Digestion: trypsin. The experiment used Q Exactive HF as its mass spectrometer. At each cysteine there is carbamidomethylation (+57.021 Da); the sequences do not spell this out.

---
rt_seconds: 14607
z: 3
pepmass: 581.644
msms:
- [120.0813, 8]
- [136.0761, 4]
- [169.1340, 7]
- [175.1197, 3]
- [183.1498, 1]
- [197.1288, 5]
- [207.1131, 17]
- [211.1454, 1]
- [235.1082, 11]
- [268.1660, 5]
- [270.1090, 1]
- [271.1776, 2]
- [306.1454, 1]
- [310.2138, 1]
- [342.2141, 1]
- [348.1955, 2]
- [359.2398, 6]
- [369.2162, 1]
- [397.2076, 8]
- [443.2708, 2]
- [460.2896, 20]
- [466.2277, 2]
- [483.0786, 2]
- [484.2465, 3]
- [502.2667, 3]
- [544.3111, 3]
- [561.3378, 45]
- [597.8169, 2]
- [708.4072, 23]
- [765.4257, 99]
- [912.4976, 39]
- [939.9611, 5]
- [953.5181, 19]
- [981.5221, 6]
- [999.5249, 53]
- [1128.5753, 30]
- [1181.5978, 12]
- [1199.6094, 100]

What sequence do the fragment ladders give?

Precursor m/z = 581.644, charge = 3+, neutral mass = 1741.910 Da.

The y ladder begins at 19.018 (water plus a proton) and is read from the C-terminus:
y1 175.1197: +156.1019 = R
y3 359.2398: +184.1201 = possibly A + L/I
y4 460.2896: +101.0498 = T
y5 561.3378: +101.0482 = T
y6 708.4072: +147.0694 = F
y7 765.4257: +57.0185 = G
y8 912.4976: +147.0719 = F
y9 999.5249: +87.0273 = S
y10 1128.5753: +129.0504 = E
y11 1199.6094: +71.0341 = A
End of the y ladder to MH+: 543.31 = an unresolved gap

Take a proton (1.007) as the start and read the b series from the N-terminus:
b2 235.1082: +234.1009 = possibly A + Y, or F + S, or H + P
b3 348.1955: +113.0873 = L/I
b5 544.3111: +196.1156 = possibly P + V

That gives [234.1009]L[196.1156]AESFGFTT[184.1201]R; these steps do not settle the rest. Leu and Ile weigh the same, so both are written L.

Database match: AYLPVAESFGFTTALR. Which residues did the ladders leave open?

234.1009 Da is AY, whose residues add up to 234.100.
196.1156 Da is PV, whose residues add up to 196.121.
184.1201 Da is AL, whose residues add up to 184.121.
Total: 1741.904 Da calculated, 1741.910 Da from the precursor.

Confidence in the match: almost certain
Fragment assignments: y1 175.1197 | y3 359.2398 | y4 460.2896 | y5 561.3378 | y6 708.4072 | y7 765.4257 | y8 912.4976 | y9 999.5249 | y10 1128.5753 | y11 1199.6094 | b2 235.1082 | b3 348.1955 | b5 544.3111 | y2-NH3 271.1776 | y3-NH3 342.2141 | y9-H2O 981.5221 | y11-H2O 1181.5978 | a2 207.1131 | internal PV-CO 169.1340 | internal LP-CO 183.1498 | internal PV 197.1288 | internal LP 211.1454 | internal PVA 268.1660 | internal GFT 306.1454 | internal LPV 310.2138 | internal PVAE 397.2076 | Imm-F 120.0813 | Imm-Y 136.0761